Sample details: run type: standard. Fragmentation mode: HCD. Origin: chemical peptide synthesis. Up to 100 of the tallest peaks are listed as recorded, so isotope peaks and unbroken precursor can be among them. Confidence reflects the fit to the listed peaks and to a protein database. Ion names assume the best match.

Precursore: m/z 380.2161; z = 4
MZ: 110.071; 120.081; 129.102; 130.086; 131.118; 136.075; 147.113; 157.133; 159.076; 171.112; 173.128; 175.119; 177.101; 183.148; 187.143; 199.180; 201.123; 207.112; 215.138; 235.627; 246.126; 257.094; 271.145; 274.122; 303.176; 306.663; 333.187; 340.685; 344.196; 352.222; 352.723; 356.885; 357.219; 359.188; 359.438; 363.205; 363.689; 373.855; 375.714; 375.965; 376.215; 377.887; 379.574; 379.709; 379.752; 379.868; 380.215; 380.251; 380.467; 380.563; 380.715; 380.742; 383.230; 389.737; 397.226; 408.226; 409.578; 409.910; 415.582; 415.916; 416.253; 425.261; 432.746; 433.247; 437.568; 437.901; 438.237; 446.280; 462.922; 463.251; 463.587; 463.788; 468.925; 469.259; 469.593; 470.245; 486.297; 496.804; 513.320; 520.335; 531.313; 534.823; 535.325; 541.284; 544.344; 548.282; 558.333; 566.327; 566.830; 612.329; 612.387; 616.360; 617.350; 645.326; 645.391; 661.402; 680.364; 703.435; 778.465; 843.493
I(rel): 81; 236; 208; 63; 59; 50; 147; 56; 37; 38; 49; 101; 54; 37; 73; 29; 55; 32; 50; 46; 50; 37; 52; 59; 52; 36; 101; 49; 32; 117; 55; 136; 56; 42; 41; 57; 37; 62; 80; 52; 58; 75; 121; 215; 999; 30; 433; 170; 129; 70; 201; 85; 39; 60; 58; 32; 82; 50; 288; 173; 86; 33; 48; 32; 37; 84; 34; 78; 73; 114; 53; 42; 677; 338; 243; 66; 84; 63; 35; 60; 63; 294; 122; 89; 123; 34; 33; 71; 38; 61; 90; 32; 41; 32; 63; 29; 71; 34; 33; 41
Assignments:
110.071: H immonium
175.119: y1
235.627: y4^2
246.126: a2
271.145: y5^2
274.122: b2
306.663: y6^2
333.187: y3
363.205: y7^2
375.714: precursor-H2O^4
375.965: precursor-H2O^4 isotope
376.215: precursor-H2O^4 2nd isotope
377.887: y10^3
380.215: precursor^4
380.467: precursor^4 isotope
380.715: precursor^4 2nd isotope
397.226: b6^2
415.582: y11^3
415.916: y11^3 isotope
416.253: y11^3 2nd isotope
468.925: y12^3
469.259: y12^3 isotope
469.593: y12^3 2nd isotope
470.245: y4
520.335: int LLRH
541.284: y5
566.327: y10^2
566.830: y10^2 isotope
Leading candidate: LC[Carbamidomethyl]LLRHLAAHTGR - confident, 99%
Molecular formula: C65H112N24O16S | Calculated mass: 1516.8409 Da | Precursor mass error: -3.7 ppm | Share of listed intensity explained: 39% | Measured neutral mass: 1516.835 Da | Stretches of unproven order: L4-H6, T11-G12